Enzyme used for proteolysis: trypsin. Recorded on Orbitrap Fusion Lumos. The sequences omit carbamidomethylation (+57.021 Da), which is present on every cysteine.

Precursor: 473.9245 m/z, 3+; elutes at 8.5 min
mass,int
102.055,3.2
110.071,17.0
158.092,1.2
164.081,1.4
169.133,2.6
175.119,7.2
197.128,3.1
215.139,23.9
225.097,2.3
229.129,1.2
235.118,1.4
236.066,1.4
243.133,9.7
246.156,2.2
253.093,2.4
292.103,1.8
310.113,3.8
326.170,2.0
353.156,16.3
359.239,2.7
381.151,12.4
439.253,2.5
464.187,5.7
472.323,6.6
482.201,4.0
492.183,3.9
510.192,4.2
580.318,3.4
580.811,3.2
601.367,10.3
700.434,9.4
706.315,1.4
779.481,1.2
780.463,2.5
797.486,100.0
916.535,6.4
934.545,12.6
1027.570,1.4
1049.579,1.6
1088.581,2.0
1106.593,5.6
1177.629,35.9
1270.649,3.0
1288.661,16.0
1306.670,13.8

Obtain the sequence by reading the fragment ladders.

Precursor at m/z 473.9245 and 3+, hence neutral mass 1418.752 Da.

Take water plus a proton (19.018) as the start and read the y series from the C-terminus:
y1 175.119: +156.101 = R
y2 246.156: +71.037 = A
y3 359.239: +113.083 = L/I
y4 472.323: +113.084 = L/I
y5 601.367: +129.044 = E
y6 700.434: +99.067 = V
y7 797.486: +97.052 = P
y8 934.545: +137.059 = H
y9 1049.579: +115.034 = D
y10 1106.593: +57.014 = G
y11 1177.629: +71.036 = A
y12 1306.670: +129.041 = E
From the last y ion to the whole peptide (MH+): 113.09 = L/I

It matches LEAGDHPVELLAR, which is 1418.752 Da by calculation. The mass differences alone cannot distinguish L from I.

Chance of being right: 0.99
Interpreted peaks:
ion	m/z
y1	175.119
y2	246.156
y3	359.239
y4	472.323
y5	601.367
y6	700.434
y7	797.486
y8	934.545
y9	1049.579
y10	1106.593
y11	1177.629
y12	1306.670
b2	243.133
y1-NH3	158.092
y2-NH3	229.129
y7-H2O	779.481
y7-NH3	780.463
y8-H2O	916.535
y10-H2O	1088.581
y11-H2O²⁺	580.318
y11-NH3²⁺	580.811
y12-H2O	1288.661
a2	215.139
internal-PV-CO	169.133
internal-PV	197.128
internal-DH-CO	225.097
internal-HP	235.118
internal-DH	253.093
internal-GDH	310.113
internal-PVE	326.170
internal-AGDH	381.151
internal-PVEL	439.253
imm. E	102.055
imm. H	110.071